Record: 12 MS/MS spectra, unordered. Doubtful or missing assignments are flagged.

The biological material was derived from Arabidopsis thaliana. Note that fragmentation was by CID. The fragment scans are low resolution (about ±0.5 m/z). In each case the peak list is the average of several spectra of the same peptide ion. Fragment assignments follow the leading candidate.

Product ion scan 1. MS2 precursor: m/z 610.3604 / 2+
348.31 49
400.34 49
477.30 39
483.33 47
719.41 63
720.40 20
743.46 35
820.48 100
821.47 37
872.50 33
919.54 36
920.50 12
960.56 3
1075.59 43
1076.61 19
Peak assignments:
- y2+ +GK[iTRAQ4plex], 348.31
- y3+ +E, 477.30
- y5+ +LE, 719.41
- y6+ +T, 820.48
- y7+ +V, 919.54
- b3+ +[iTRAQ4plex]-GVV, 400.34
- b6+ +TLE, 743.46
- b7+ +E, 872.50
- b4-H2O+, 483.33
- y5+ iso1, 720.40
- y6+ iso1, 821.47
- y7+ iso1, 920.50
Best candidate: [iTRAQ4plex]-GVVTLEEGK[iTRAQ4plex]
Confidence: firm
Also possible: none close
Calculated mass: 1218.7063 Da
Bond coverage: 5 of 8
Order taken from the database: G1-V2, L5-E6, G8-K9

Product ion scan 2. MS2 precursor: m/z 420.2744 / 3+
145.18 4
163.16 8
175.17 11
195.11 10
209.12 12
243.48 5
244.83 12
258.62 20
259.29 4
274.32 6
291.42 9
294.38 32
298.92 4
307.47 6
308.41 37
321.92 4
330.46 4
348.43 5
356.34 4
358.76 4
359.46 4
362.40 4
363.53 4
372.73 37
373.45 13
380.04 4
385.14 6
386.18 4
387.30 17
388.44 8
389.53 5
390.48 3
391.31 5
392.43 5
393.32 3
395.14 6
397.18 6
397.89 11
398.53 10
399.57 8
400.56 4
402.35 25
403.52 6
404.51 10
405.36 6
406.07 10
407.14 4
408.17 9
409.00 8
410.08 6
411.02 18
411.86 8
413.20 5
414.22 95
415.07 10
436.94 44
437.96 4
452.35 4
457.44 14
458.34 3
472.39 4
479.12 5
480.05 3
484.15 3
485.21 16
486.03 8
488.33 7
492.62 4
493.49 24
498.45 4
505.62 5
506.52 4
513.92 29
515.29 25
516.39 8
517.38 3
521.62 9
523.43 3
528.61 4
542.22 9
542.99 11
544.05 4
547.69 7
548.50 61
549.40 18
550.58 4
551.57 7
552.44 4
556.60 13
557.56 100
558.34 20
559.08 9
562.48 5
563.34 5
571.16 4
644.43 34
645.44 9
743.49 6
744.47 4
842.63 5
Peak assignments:
- y1+ +R, 175.17
- y2+ +V, 274.32
- y3+ +L, 387.30
- y4+ +Q, 515.29
- y5+ +E, 644.43
- y6+ +V, 743.49
- y7+ +V, 842.63
- b1++ +[iTRAQ4plex]-K[iTRAQ4plex], 209.12
- b3++ +VV, 308.41
- b5++ +EQ, 436.94
- b6++ +L, 493.49
- b7++ +V, 542.99
- y4++ or b2++, 258.62
- parent-H2O+++, 414.22
- y5+ iso1, 645.44
Best candidate: [iTRAQ4plex]-K[iTRAQ4plex]VVEQLVR
Confidence: firm
Also possible: none close
Calculated mass: 1257.8012 Da
Bond coverage: 7 of 7
Organism: Arabidopsis thaliana
Order taken from the database: none

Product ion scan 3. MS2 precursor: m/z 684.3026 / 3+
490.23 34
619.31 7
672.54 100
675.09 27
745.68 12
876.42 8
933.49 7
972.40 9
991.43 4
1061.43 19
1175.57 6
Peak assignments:
- y5+, 490.23
- y11+, 876.42
- y12+ +G, 933.49
- b10+, 1061.43
- b12+ +GG, 1175.57
- b17++, 745.68
- y13-H2O+, 972.40
Best candidate: [iTRAQ4plex]-SSFGSSGSGYGGGGGSGAGSGNR
Confidence: tentative
Also possible: none close

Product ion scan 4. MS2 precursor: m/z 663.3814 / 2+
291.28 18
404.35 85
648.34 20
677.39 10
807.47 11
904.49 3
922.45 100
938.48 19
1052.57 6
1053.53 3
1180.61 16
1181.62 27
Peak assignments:
- y1+ +K[iTRAQ4plex], 291.28
- y2+ +L, 404.35
- b6+, 807.47
- b7+ +D, 922.45
- b5-NH3+, 677.39
- b7-H2O+, 904.49
Best candidate: [iTRAQ4plex]-VGETYLDLK[iTRAQ4plex]
Confidence: good
Also possible: none close
Calculated mass: 1324.7482 Da
Bond coverage: 3 of 8
Organism: Arabidopsis thaliana
Order taken from the database: V1-L6

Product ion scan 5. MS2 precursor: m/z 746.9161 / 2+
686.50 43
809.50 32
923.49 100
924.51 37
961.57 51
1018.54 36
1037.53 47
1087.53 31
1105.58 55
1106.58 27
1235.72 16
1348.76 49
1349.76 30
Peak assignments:
- y7+, 923.49
- b7+, 961.57
- b8+ +G, 1018.54
- b9+ +S, 1105.58
- b9-H2O+, 1087.53
- y7+ iso1, 924.51
- b9+ iso1, 1106.58
Best candidate: [iTRAQ4plex]-NVVLDEFGSPK[iTRAQ4plex]
Confidence: good
Also possible: none close
Calculated mass: 1491.8177 Da
Bond coverage: 4 of 10
Organism: Arabidopsis thaliana
Order taken from the database: N1-L4, D5-F7, P10-K11

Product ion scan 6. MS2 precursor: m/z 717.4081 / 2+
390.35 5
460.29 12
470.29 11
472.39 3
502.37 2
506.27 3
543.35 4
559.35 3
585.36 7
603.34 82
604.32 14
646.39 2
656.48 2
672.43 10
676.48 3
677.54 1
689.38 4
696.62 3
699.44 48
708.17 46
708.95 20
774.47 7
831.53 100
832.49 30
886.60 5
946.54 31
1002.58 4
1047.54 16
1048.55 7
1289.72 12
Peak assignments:
- y6+, 774.47
- y7+ +G, 831.53
- y8+ +N[Deamidated], 946.54
- y9+ +T, 1047.54
- b4+, 603.34
- b7+ +GIL, 886.60
- b3-H2O+, 470.29
- b4-H2O+, 585.36
- a3+, 460.29
- parent-H2O++, 708.17
- b4+ iso1, 604.32
- y7+ iso1, 832.49
- y9+ iso1, 1048.55
Best candidate: [iTRAQ4plex]-ELTN[Deamidated]GILEAGK[iTRAQ4plex]
Confidence: firm
Also possible: none close
Calculated mass: 1432.8017 Da
Bond coverage: 5 of 10
Order taken from the database: E1-L2, E8-K11

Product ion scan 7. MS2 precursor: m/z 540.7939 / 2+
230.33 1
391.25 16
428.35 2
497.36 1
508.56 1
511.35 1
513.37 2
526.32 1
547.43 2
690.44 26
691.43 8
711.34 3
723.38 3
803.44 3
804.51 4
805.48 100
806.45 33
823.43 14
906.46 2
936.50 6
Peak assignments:
- y3+ +N[Deamidated]TR, 391.25
- y7+, 823.43
- b3+ +[iTRAQ4plex]-IIG, 428.35
- b5+ +FD, 690.44
- b6+ +N[Deamidated], 805.48
- b7+ +T, 906.46
- a1+, 230.33
- b5+ iso1, 691.43
- b6+ iso1, 806.45
Best candidate: [iTRAQ4plex]-IIGFDN[Deamidated]TR
Confidence: firm
Also possible: none close
Calculated mass: 1079.5733 Da
Bond coverage: 5 of 7
Order taken from the database: I2-G3, F4-D5

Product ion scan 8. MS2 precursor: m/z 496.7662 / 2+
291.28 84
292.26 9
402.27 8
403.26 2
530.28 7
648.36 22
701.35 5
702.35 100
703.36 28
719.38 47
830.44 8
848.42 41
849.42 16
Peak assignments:
- y1+ +K[iTRAQ4plex], 291.28
- y6+, 648.36
- y7+ +A, 719.38
- b3+ +[iTRAQ4plex]-EAG, 402.27
- b5+ +AG, 530.28
- b7+ +GD, 702.35
- y7-H2O+, 701.35
- b3+ iso1, 403.26
- b7+ iso1, 703.36
Best candidate: [iTRAQ4plex]-EAGAGGDK[iTRAQ4plex]
Confidence: firm
Also possible: none close
Calculated mass: 991.5178 Da
Bond coverage: 5 of 7
Order taken from the database: A4-G5, G6-D7

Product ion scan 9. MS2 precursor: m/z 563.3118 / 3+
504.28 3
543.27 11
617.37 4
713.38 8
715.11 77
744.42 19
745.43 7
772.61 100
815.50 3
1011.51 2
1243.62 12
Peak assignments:
- y13++, 715.11
- b6+, 744.42
- b11+, 1243.62
- y4-NH3+, 543.27
- y6-NH3+, 713.38
- b9-H2O+, 1011.51
- b6+ iso1, 745.43
Best candidate: [iTRAQ4plex]-DGSVLQLTAVDNRR
Confidence: tentative
Also possible: none close

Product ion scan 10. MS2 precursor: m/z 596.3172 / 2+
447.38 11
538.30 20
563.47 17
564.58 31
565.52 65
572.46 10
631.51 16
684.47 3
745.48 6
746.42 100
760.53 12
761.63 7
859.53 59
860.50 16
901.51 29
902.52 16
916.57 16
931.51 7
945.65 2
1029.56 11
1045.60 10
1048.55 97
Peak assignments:
- b5+, 746.42
- b6+ +L, 859.53
- b7+ +G, 916.57
- y8-NH3+, 901.51
- b6+ iso1, 860.50
- y8-NH3+ iso1, 902.52
Best candidate: [iTRAQ4plex]-EQC[Carbamidomethyl]LALGTR
Confidence: good
Also possible: none close
Calculated mass: 1190.6199 Da
Bond coverage: 3 of 8
Order taken from the database: E1-A5, T8-R9

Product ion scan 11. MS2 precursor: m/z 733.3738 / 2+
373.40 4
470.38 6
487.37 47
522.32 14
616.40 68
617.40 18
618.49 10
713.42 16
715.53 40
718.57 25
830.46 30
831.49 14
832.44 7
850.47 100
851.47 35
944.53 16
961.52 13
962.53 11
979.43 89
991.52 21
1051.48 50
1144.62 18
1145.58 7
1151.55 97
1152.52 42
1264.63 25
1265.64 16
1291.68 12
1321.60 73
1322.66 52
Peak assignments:
- y4+, 522.32
- y7+ +DVN, 850.47
- y8+ +E, 979.43
- y10+ +TA, 1151.55
- y11+ +L, 1264.63
- b4+, 487.37
- b5+ +E, 616.40
- b7+ +DV, 830.46
- b8+ +N, 944.53
- b10+ +EA, 1144.62
- b11+ +F, 1291.68
- y8-H2O+, 961.52
- b4-NH3+, 470.38
- b6-H2O+, 713.42
- b5+ iso1, 617.40
- b7+ iso1, 831.49
- y7+ iso1, 851.47
- b10+ iso1, 1145.58
- y10+ iso1, 1152.52
- y11+ iso1, 1265.64
Best candidate: [iTRAQ4plex]-GLTAEDVNEAFR
Confidence: firm
Also possible: none close
Calculated mass: 1464.7331 Da
Bond coverage: 8 of 11
Organism: Arabidopsis thaliana
Order taken from the database: T3-A4, D6-V7, E9-A10

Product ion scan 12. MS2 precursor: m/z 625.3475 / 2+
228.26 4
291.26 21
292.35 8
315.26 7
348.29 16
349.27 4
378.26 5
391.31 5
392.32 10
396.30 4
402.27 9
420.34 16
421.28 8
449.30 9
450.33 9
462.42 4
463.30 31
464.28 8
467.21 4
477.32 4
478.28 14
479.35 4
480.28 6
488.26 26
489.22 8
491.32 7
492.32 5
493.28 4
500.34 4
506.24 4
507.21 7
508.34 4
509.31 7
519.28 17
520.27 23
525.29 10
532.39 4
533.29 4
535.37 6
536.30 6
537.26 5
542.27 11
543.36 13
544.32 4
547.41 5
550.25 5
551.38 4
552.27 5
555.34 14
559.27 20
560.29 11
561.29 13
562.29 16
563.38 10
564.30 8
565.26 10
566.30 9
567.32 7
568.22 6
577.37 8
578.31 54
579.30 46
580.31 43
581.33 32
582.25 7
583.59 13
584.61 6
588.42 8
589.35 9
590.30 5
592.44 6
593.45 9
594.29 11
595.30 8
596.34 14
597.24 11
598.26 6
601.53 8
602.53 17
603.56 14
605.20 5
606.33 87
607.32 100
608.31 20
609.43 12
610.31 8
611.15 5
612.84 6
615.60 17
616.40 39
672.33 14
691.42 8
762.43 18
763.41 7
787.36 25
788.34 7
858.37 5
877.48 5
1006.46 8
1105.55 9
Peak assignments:
- y1+ +K[iTRAQ4plex], 291.26
- y2+ +T, 392.32
- y3+ +A, 463.30
- y4+ +N[Deamidated], 578.31
- y5+ +L, 691.42
- y6+ +A, 762.43
- y7+ +D, 877.48
- y8+ +E, 1006.46
- b3+ +[iTRAQ4plex]-VED, 488.26
- b4+ +A, 559.27
- b5+ +L, 672.33
- b6+ +N[Deamidated], 787.36
- b7+ +A, 858.37
- y4-NH3+, 561.29
- parent-H2O++, 616.40
- y3+ iso1, 464.28
- b3+ iso1, 489.22
- y6+ iso1, 763.41
- b6+ iso1, 788.34
Best candidate: [iTRAQ4plex]-VEDALN[Deamidated]ATK[iTRAQ4plex]
Confidence: firm
Also possible: none close
Calculated mass: 1248.6805 Da
Bond coverage: 8 of 8
Order taken from the database: none